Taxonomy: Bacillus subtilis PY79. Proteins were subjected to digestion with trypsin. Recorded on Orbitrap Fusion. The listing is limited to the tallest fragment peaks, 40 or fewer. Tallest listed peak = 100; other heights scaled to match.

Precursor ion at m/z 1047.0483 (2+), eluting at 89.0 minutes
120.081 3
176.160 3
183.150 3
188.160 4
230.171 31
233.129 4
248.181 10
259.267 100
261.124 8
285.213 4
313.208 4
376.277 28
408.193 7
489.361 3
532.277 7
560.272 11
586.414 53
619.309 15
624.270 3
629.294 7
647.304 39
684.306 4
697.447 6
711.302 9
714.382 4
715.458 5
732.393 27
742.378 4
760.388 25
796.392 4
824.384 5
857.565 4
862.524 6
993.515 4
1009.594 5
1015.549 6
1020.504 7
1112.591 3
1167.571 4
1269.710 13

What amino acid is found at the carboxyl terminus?
That is lysine (K).

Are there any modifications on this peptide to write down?
Yes, the peptide carries a TMT 6/10/11-plex tag on the N-terminus, oxidation on M1, carbamidomethylation on C3 and a TMT 6/10/11-plex tag on K13.

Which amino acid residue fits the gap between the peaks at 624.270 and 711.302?
Here the gap is 87.032, a match for serine (S) with its residue mass of 87.032.

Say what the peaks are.
120.081,immonium F
230.171,whole tag
376.277,y1
408.193,internal PYF
489.361,y2
560.272,b3-CH4SO
586.414,y3
624.270,b3
647.304,b4-CH4SO
684.306,internal PYFFE
697.447,y4-H2O
711.302,b4
715.458,y4
760.388,b5-CH4SO
796.392,a5
824.384,b5
862.524,y5
1009.594,y6
1020.504,b7-CH4SO
1167.571,b8-CH4SO
1269.710,y8

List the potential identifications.
(tmt)-M(ox)SC(cam)SIPYFFEPIK(tmt)
Confidence: secure, 99%
Could also be: nothing close